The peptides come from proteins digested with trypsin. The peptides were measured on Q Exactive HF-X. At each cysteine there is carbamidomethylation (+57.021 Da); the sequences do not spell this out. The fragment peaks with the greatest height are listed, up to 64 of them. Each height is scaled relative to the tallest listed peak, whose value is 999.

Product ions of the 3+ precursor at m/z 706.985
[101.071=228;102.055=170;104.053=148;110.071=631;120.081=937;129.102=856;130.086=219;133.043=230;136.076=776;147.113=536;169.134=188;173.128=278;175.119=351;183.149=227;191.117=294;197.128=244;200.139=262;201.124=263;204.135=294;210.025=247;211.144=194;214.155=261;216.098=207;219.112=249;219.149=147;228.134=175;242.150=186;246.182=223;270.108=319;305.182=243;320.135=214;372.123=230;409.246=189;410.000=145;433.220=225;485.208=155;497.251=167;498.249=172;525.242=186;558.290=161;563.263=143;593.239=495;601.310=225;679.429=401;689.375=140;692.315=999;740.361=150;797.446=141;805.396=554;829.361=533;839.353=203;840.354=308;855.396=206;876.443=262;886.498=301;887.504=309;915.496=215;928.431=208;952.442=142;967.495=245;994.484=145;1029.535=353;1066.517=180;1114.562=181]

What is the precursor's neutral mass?
2117.933 Da, i.e. (m/z − 1.00728) × 3.

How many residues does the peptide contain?
It has 18 residues.

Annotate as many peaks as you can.
ion	m/z
y1 +K	147.11
y2 +V	246.18
y3 +Y	409.25
y6 +EAM	740.36
y7 +D	855.40
b3 +[Gln->pyro-Glu]-QAH	320.14
b4 +L	433.22
b5 +C	593.24
b6 +V	692.32
b7 +L	805.40
b8 +A	876.44
y1-H2O	129.10
y1-NH3	130.09
imm. Q	101.07
imm. E	102.06
imm. M	104.05
imm. H	110.07
imm. C(cam)	133.04
imm. Y	136.08

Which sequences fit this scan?
[Gln->pyro-Glu]-QAHLCVLANNCDEAMYVK, very strong, 99%

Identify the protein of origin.
40S ribosomal protein S12 (DPMN_089879, A0A9D4KXU1, Dreissena polymorpha), residues 57 to 74.

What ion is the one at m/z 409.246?
It is y3 at m/z 409.246: the last 3 residues (YVK), charge 1+.

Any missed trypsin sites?
None present.

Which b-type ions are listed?
b3, b4, b5, b6, b7 and b8.